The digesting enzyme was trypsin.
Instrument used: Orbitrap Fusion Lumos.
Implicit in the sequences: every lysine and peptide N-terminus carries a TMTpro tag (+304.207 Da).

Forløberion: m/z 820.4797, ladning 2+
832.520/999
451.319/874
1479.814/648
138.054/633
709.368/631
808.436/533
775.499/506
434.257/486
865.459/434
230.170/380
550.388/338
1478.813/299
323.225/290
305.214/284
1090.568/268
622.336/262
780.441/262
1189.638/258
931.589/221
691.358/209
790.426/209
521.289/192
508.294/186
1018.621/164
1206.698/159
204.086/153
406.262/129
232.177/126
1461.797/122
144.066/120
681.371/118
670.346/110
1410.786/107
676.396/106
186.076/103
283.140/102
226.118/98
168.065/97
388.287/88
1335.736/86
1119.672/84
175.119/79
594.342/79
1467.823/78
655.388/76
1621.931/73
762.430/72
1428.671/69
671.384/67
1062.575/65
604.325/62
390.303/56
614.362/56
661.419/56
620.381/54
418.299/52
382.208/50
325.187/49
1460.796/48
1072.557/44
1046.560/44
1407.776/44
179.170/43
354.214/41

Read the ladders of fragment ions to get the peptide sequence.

The uncharged mass of the precursor at m/z 820.4797 (2+) is 1638.945 Da.

y-ion series, C-terminus onward, starting at 19.018 (water plus a proton):
y1 451.319: +432.301 = K(+304.21)
y2 550.388: +99.069 = V
y4 775.499: +225.111 = a gap that could be P + Q
y5 832.520: +57.021 = G
y6 931.589: +99.069 = V
y7 1018.621: +87.032 = S
y8 1119.672: +101.051 = T
y9 1206.698: +87.026 = S
End of the y ladder to MH+: 433.25 = E with the terminal +304.21

b fragments, read from the N-terminus, starting with one proton (1.007):
b1 434.257: +433.250 = E with the terminal +304.21
b2 521.289: +87.032 = S
b3 622.336: +101.047 = T
b4 709.368: +87.032 = S
b5 808.436: +99.068 = V
b6 865.459: +57.023 = G
b8 1090.568: +225.109 = a gap that could be P + Q
b9 1189.638: +99.070 = V
Going from the last b ion to the whole peptide (MH+ minus water): 432.30 = K(+304.21)

Partial sequence: ESTSVG<gap 225.109>VK.

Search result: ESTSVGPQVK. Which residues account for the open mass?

Gap 225.109 -> PQ (225.111)
Calculated mass 1638.944 Da; observed 1638.945 Da.

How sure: very high
Labelled peaks: y1 = 451.32, y2 = 550.39, y4 = 775.50, y5 = 832.52, y6 = 931.59, y7 = 1018.62, y8 = 1119.67, y9 = 1206.70, b1 = 434.26, b2 = 521.29, b3 = 622.34, b4 = 709.37, b5 = 808.44, b6 = 865.46, b8 = 1090.57, b9 = 1189.64, y3-NH3 = 661.42, b3-H2O = 604.33, b4-H2O = 691.36, b5-H2O = 790.43, b8-H2O = 1072.56, a1 = 406.26, a3 = 594.34, a4 = 681.37, a5 = 780.44, a8 = 1062.58, int(PQ) = 226.12, int(GPQ) = 283.14, int(PQV) = 325.19, int(VGPQ) = 382.21, intact tag = 305.21